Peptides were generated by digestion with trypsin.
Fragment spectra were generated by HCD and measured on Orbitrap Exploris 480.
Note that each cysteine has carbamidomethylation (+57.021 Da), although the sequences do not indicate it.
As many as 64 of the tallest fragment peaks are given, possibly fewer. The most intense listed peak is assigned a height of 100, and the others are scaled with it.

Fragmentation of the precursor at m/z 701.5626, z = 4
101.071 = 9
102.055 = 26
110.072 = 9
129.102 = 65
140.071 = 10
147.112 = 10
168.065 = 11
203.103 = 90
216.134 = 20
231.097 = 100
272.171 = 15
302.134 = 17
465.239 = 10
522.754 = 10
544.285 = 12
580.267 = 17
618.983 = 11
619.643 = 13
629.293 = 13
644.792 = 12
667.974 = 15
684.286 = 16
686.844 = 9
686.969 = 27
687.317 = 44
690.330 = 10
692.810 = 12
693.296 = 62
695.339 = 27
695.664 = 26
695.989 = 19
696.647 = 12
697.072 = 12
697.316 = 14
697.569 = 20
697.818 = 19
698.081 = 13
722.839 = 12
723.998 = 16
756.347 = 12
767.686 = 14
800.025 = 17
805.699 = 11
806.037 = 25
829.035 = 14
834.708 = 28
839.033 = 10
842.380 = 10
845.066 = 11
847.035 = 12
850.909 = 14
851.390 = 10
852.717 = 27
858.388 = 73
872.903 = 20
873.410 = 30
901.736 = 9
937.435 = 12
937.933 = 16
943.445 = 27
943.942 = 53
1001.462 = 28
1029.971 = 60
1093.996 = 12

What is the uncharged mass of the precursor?
2802.221 Da, calculated as (m/z − 1.00728) × 4.

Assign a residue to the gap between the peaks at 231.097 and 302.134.
Measured gap 71.037 versus residue mass 71.037: a match to alanine (A).

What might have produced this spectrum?
TEASNNQGGAENEENKEKEEASNAPR (near certain, 99%)

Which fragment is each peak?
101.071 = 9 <immonium Q>
102.055 = 26 <immonium E>
110.072 = 9 <unknown>
129.102 = 65 <unknown>
140.071 = 10 <unknown>
147.112 = 10 <unknown>
168.065 = 11 <unknown>
203.103 = 90 <a2>
216.134 = 20 <unknown>
231.097 = 100 <b2>
272.171 = 15 <y2>
302.134 = 17 <b3>
465.239 = 10 <unknown>
522.754 = 10 <unknown>
544.285 = 12 <y5>
580.267 = 17 <unknown>
618.983 = 11 <unknown>
619.643 = 13 <unknown>
629.293 = 13 <unknown>
644.792 = 12 <unknown>
667.974 = 15 <y18³⁺>
684.286 = 16 <unknown>
686.844 = 9 <y12²⁺>
686.969 = 27 <unknown>
687.317 = 44 <unknown>
690.330 = 10 <unknown>
692.810 = 12 <unknown>
693.296 = 62 <unknown>
695.339 = 27 <unknown>
695.664 = 26 <unknown>
695.989 = 19 <unknown>
696.647 = 12 <unknown>
697.072 = 12 <prec-H2O⁴⁺>
697.316 = 14 <prec-NH3⁴⁺>
697.569 = 20 <prec-NH3⁴⁺+i>
697.818 = 19 <prec-NH3⁴⁺+2i>
698.081 = 13 <unknown>
722.839 = 12 <unknown>
723.998 = 16 <unknown>
756.347 = 12 <unknown>
767.686 = 14 <y21³⁺>
800.025 = 17 <unknown>
805.699 = 11 <y22³⁺>
806.037 = 25 <y22³⁺+i>
829.035 = 14 <unknown>
834.708 = 28 <y23³⁺>
839.033 = 10 <unknown>
842.380 = 10 <unknown>
845.066 = 11 <unknown>
847.035 = 12 <unknown>
850.909 = 14 <unknown>
851.390 = 10 <unknown>
852.717 = 27 <unknown>
858.388 = 73 <y24³⁺>
872.903 = 20 <y15²⁺>
873.410 = 30 <y8>
901.736 = 9 <unknown>
937.435 = 12 <y16²⁺>
937.933 = 16 <y16²⁺+i>
943.445 = 27 <unknown>
943.942 = 53 <unknown>
1001.462 = 28 <y18²⁺>
1029.971 = 60 <y19²⁺>
1093.996 = 12 <y20²⁺>

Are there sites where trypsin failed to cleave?
2: after K16 and K18.